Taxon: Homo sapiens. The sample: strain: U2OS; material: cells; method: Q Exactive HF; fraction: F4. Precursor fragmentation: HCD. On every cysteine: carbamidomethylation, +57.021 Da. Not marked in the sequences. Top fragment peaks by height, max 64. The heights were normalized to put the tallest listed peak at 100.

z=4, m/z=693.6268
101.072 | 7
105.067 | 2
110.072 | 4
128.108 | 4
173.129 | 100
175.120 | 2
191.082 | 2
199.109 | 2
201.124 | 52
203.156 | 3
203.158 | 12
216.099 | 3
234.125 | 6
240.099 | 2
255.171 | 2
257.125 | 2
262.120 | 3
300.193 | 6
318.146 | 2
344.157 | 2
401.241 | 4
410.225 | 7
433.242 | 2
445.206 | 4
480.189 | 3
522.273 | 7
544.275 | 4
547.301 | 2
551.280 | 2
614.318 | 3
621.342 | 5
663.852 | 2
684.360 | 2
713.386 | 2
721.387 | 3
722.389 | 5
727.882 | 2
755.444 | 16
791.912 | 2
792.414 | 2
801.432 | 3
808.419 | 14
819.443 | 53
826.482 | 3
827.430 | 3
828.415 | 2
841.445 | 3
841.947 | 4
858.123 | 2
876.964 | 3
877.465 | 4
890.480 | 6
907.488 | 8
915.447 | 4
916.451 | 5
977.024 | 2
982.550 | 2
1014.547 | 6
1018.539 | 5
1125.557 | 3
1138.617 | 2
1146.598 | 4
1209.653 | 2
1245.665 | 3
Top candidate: SIVTSQQPAGHAIHVVQQAPTVTM[Oxidation]VR, very strong
Chemical formula: C119H199N37O37S; Calculated mass: 2770.4548 Da; Explained intensity: 72%; Source protein: Forkhead box protein K1 (FOXK1, P85037); Protein positions: 501-526; Measured neutral mass: 2770.478 Da; Residues whose order the peaks leave open: S1-I2, S5-Q7, A9-V15, T23-V25
Assigned peaks:
m/z 173.129: a2
m/z 819.443: y7
m/z 201.124: b2
m/z 755.444: y7-CH4SO
m/z 101.072: immonium Q
m/z 410.225: y7²⁺
m/z 522.273: y4
m/z 300.193: b3
m/z 890.480: y8
m/z 1014.547: y19²⁺
m/z 1018.539: y9
m/z 722.389: y6
m/z 621.342: y5
m/z 1146.598: y10
m/z 401.241: b4
m/z 110.072: immonium H
m/z 445.206: internal-TSQQ
m/z 1245.665: y11
m/z 216.099: internal-SQ
m/z 841.445: b8
m/z 801.432: y7-H2O
m/z 826.482: y8-CH4SO
m/z 257.125: internal-QQ
m/z 977.024: b19²⁺
m/z 175.120: y1
m/z 344.157: internal-SQQ
m/z 982.550: y19-CH4SO²⁺
m/z 547.301: internal-PAGHAI
m/z 199.109: internal-PT